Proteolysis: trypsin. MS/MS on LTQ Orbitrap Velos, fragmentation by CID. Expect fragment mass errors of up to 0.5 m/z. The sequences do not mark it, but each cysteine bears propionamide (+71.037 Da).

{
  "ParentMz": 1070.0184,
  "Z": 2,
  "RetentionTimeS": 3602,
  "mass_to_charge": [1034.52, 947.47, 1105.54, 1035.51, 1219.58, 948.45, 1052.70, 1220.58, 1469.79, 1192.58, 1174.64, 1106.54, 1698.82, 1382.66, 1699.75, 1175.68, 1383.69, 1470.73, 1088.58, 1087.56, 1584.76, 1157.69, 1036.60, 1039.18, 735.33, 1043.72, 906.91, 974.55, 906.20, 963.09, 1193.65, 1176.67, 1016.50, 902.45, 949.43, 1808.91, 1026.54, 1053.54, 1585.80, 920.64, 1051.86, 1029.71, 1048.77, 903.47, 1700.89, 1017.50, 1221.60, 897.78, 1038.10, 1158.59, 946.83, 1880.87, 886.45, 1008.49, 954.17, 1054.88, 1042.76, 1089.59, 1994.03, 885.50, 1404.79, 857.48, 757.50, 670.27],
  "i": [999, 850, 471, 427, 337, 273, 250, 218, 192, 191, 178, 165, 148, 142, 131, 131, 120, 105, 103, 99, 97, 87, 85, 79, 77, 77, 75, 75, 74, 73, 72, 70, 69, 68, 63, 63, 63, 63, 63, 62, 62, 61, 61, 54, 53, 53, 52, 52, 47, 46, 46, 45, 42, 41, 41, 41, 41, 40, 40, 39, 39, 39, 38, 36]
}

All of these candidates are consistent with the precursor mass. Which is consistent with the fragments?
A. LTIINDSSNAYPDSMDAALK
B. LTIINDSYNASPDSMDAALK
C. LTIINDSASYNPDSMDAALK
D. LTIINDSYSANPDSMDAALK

B fits best.

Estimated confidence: 99%
Peak identities:
947.47,y9
1105.54,y11
1219.58,y12
1382.66,y13
1469.79,y14
1584.76,y15
1698.82,y16
963.09,y18²⁺
670.27,b6
757.50,b7
920.64,b8
1192.58,b11
1404.79,b13
1808.91,b17
902.45,b8-H2O
1088.58,b10-NH3
1174.64,b11-H2O
1034.52,y10 or b9
1087.56,b10-H2O or y11-H2O
948.45,y9 M+1
1089.59,b10-NH3 M+1
1106.54,y11 M+1
1175.68,b11-H2O M+1
1193.65,b11 M+1
1220.58,y12 M+1
1383.69,y13 M+1
1470.73,y14 M+1
1585.80,y15 M+1
1699.75,y16 M+1